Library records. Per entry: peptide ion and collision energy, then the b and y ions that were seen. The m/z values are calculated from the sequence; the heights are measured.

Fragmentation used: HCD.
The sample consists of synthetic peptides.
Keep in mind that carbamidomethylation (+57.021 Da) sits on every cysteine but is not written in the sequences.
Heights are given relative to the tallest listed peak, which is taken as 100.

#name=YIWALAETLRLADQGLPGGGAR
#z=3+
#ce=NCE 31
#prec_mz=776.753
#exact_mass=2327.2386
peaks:
• 175.119(12%) (y1)
• 257.640(16%) (y6^2)
• 277.155(30%) (b2)
• 303.178(3%) (y3)
• 417.220(6%) (y5)
• 463.234(22%) (b3)
• 464.236(6%) (y10^2)
• 514.273(67%) (y6)
• 534.271(35%) (b4)
• 609.338(5%) (b10^2)
• 627.357(4%) (y7)
• 634.347(8%) (y13^2)
• 647.355(9%) (b5)
• 684.379(15%) (y8)
• 690.889(13%) (y14^2)
• 718.392(6%) (b6)
• 741.413(25%) (y15^2)
• 805.934(40%) (y16^2)
• 812.437(30%) (y9)
• 841.453(93%) (y17^2)
• 847.435(4%) (b7)
• 897.995(81%) (y18^2)
• 927.464(12%) (y10)
• 933.513(67%) (y19^2)
• 948.483(3%) (b8)
• 998.501(7%) (y11)
• 1026.553(100%) (y20^2)
$$$$

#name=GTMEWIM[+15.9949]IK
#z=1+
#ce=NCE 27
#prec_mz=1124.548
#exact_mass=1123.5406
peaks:
• 407.232(100%) (y3)
• 419.159(17%) (b4)
• 520.316(44%) (y4)
• 605.239(39%) (b5)
• 706.396(43%) (y5)
• 718.323(49%) (b6)
• 835.438(11%) (y6)
• 865.358(63%) (b7)
• 978.442(47%) (b8)
$$$$

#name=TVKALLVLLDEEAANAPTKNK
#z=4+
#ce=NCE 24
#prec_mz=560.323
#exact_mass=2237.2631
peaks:
• 147.113(2%) (y1)
• 201.123(8%) (b2)
• 261.156(2%) (y2)
• 294.179(1%) (y5^2)
• 313.715(2%) (b6^2)
• 329.218(1%) (b3)
• 329.698(2%) (y6^2)
• 363.250(9%) (b7^2)
• 386.719(1%) (y7^2)
• 400.255(1%) (b4)
• 419.792(15%) (b8^2)
• 422.238(3%) (y8^2)
• 429.877(2%) (y12^3)
• 457.756(7%) (y9^2)
• 467.572(14%) (y13^3)
• 476.334(3%) (b9^2)
• 505.267(12%) (y14^3)
• 513.340(4%) (b5)
• 522.278(12%) (y10^2)
• 533.847(2%) (b10^2)
• 538.290(3%) (y15^3)
• 586.799(20%) (y11^2)
• 626.424(29%) (b6)
• 644.312(100%) (y12^2)
• 658.388(8%) (y6)
• 680.056(2%) (y19^3)
• 700.854(79%) (y13^2)
• 725.492(44%) (b7)
• 757.396(43%) (y14^2)
• 806.931(5%) (y15^2)
• 838.576(23%) (b8)
• 843.468(2%) (y8)
• 914.505(2%) (y9)
• 951.660(1%) (b9)
• 1043.548(1%) (y10)
$$$$

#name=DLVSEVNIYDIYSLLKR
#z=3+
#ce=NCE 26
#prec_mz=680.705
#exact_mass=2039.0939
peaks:
• 175.119(3%) (y1)
• 229.118(50%) (b2)
• 303.214(1%) (y2)
• 328.187(13%) (b3)
• 390.242(1%) (y6^2)
• 415.219(3%) (b4)
• 416.298(1%) (y3)
• 504.298(1%) (y8^2)
• 529.382(1%) (y4)
• 544.261(2%) (b5)
• 585.830(3%) (y9^2)
• 616.414(2%) (y5)
• 642.372(3%) (y10^2)
• 643.330(1%) (b6)
• 699.393(13%) (y11^2)
• 748.927(18%) (y12^2)
• 779.477(4%) (y6)
• 813.448(13%) (y13^2)
• 856.965(100%) (y14^2)
• 892.561(3%) (y7)
• 906.499(50%) (y15^2)
• 1007.588(4%) (y8)
• 1170.652(8%) (y9)
• 1283.736(1%) (y10)
• 1397.779(2%) (y11)
$$$$